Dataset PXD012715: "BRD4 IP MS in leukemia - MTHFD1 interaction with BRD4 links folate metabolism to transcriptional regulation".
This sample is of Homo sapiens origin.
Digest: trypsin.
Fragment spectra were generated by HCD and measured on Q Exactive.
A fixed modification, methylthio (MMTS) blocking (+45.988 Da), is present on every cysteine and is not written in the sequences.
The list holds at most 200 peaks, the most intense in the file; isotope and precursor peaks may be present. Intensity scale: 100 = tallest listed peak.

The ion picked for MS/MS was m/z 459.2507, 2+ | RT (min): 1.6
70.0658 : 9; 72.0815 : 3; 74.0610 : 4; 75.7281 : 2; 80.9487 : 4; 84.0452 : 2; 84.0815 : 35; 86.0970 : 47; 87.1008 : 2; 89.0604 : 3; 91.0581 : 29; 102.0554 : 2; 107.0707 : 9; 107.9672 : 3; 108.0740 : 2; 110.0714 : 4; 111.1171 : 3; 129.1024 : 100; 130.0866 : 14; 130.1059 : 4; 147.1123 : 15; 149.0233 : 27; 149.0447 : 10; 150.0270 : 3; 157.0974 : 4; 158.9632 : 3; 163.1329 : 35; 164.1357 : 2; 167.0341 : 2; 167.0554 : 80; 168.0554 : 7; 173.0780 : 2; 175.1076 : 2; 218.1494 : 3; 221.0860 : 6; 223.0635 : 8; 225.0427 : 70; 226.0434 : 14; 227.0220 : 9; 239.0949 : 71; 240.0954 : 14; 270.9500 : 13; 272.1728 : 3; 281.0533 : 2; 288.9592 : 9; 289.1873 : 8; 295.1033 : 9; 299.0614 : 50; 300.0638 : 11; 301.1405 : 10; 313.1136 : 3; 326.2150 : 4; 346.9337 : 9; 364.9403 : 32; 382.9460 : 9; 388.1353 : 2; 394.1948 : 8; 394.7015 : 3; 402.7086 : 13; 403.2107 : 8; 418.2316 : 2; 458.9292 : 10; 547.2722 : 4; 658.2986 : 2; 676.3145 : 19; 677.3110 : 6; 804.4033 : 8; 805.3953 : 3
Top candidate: IKEEEAAK, 0.99
Mods: none
Monoisotopic mass: 916.4866 Da
Error: +0.3 ppm
Share of listed intensity explained: 32%
Bond coverage: 7 of 7
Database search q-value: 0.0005
Species: Homo sapiens
Observed mass: 916.487 Da
Order not fixed by the main ion series: none
Fragment annotation:
84.0452 imm E-H2O
84.0815 imm K-NH3
86.0970 imm L/I
87.1008 imm L/I isotope
102.0554 imm E
129.1024 y(1)-H2O
130.0866 y(1)-NH3
130.1059 y(1)-H2O isotope
147.1123 y(1)
218.1494 y(2)
289.1873 y(3)
394.1948 y(7)-NH3^2+
402.7086 y(7)^2+
403.2107 y(7)^2+ isotope
418.2316 y(4)
547.2722 y(5)
658.2986 y(6)-H2O
676.3145 y(6)
804.4033 y(7)